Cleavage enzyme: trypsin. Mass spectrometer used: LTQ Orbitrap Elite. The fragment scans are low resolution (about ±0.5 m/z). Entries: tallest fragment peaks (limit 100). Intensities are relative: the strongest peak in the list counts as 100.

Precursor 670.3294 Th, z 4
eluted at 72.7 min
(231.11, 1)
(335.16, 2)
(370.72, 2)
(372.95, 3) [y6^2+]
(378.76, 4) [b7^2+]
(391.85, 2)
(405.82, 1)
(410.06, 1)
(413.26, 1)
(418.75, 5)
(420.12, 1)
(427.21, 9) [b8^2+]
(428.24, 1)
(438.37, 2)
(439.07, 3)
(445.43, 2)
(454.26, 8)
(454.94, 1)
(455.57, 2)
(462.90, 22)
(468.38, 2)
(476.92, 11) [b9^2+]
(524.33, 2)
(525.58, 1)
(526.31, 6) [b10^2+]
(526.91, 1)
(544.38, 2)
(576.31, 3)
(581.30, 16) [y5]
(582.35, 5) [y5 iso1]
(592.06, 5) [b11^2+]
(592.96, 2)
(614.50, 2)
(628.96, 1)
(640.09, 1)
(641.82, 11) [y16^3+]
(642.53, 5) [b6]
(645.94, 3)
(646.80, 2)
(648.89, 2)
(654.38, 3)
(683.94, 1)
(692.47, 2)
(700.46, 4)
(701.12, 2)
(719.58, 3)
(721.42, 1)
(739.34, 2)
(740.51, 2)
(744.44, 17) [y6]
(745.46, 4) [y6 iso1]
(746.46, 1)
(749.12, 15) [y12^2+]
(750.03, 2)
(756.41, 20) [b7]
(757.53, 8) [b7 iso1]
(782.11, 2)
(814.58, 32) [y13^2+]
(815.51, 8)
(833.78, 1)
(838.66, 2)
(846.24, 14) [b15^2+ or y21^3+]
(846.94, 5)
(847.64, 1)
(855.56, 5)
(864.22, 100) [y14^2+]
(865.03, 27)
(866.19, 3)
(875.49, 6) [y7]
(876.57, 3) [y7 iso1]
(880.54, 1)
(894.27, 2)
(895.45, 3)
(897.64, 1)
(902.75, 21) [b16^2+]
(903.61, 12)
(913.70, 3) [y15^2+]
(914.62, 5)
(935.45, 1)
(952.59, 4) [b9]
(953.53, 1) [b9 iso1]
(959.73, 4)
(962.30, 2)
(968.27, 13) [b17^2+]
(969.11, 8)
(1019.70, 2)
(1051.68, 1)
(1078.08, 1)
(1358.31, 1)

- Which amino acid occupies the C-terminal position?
  Lysine (K).

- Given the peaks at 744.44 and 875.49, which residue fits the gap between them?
  It works out to 131.05, which fits methionine (M) (residue mass 131.04).

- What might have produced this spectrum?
  AAIRDDNPVVMLEHELMYGETFK
Confidence: confident

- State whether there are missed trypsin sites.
  1 altogether: after R4.

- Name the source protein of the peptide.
  Pyruvate dehydrogenase E1 component subunit beta (Tb03.30P12.440, Q57ZD2), residues 179 to 201.